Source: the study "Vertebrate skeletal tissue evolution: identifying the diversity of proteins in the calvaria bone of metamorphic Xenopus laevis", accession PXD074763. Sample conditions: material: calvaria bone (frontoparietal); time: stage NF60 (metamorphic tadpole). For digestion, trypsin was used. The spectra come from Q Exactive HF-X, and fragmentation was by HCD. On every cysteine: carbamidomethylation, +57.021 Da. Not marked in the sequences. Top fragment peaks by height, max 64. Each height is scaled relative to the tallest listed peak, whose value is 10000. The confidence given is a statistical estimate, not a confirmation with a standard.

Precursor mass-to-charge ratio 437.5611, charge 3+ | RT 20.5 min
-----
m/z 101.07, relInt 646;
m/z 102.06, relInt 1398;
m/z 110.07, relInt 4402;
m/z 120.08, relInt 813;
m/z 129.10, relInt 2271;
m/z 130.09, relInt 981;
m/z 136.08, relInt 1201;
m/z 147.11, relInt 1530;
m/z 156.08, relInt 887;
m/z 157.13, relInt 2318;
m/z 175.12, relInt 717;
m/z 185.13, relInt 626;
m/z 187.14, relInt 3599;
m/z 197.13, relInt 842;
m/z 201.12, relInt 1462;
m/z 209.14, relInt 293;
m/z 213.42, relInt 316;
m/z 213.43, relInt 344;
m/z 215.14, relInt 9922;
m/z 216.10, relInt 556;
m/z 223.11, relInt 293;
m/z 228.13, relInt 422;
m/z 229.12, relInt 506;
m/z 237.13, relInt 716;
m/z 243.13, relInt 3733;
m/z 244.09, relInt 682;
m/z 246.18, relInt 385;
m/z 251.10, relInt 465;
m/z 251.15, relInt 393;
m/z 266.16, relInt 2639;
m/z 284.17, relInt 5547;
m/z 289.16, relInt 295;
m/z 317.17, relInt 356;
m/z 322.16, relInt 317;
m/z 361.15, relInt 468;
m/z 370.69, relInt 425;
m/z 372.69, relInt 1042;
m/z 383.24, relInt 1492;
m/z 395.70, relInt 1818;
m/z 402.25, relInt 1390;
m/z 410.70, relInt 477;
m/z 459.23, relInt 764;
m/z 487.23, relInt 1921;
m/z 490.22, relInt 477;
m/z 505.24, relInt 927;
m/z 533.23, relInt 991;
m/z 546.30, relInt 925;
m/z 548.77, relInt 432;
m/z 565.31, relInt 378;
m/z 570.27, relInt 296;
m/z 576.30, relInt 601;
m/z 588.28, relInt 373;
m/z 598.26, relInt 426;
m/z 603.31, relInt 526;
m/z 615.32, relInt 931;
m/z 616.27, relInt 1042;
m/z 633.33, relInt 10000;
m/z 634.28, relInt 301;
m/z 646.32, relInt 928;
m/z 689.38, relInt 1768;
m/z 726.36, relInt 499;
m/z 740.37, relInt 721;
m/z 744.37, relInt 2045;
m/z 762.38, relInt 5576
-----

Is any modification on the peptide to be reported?
None.

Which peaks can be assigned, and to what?
- y1+, 147.11
- y4+, 490.22
- y5+, 603.31
- y6+, 740.37
- y6++, 370.69
- y9++, 548.77
- b2+, 215.14
- y1-H2O+, 129.10
- y1-NH3+, 130.09
- b2-H2O+, 197.13
- a2+, 187.14
- imm(E), 102.06
- imm(H), 110.07

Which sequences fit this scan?
TLNELHLDNNK
Confidence in the match: 99%

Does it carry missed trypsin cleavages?
Zero missed sites.

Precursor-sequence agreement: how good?
Referenced to the computed m/z of 437.5615, the error is -0.9 ppm.

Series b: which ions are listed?
b2.

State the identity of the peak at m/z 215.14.
The ion b2+ accounts for m/z 215.14: the first 2 residues (TL), charge 1+.